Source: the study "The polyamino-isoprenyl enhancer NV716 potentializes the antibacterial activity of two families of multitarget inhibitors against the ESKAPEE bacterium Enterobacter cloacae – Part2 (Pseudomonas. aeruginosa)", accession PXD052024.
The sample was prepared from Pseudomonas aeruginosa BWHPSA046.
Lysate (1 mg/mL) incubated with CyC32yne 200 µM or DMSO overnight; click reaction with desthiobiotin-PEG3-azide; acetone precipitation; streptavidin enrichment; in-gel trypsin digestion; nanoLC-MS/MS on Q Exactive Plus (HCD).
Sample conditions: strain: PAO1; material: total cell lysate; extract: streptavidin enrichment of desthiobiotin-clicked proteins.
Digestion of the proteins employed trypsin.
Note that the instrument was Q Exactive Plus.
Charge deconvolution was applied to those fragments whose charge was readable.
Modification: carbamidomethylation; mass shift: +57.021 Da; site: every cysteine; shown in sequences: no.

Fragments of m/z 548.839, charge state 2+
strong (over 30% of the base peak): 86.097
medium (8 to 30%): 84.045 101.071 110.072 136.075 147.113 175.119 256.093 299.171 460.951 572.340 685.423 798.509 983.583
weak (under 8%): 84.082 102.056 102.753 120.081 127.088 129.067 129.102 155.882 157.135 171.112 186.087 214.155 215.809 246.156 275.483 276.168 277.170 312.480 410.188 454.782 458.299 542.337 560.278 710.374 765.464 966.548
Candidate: IGQLLNPTLK
P(correct): 99%
Next best: none
Modified residues: none
Theoretical neutral mass: 1095.6652 Da
Backbone bonds with an ion: 7 of 9
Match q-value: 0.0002
Order taken from the database: P7-L9
Marked peaks: 86.097 -> immonium L/I, 101.071 -> immonium Q, 299.171 -> b3, 685.423 -> y6, 798.509 -> y7, 983.583 -> y9, 572.340 -> y5, 84.045 -> immonium Q-17, 147.113 -> y1, 84.082 -> immonium K-17, 458.299 -> y4, 454.782 -> y8-18(2+), 186.087 -> internal-GQ, 129.102 -> y1-18, 171.112 -> b2, 966.548 -> y9-17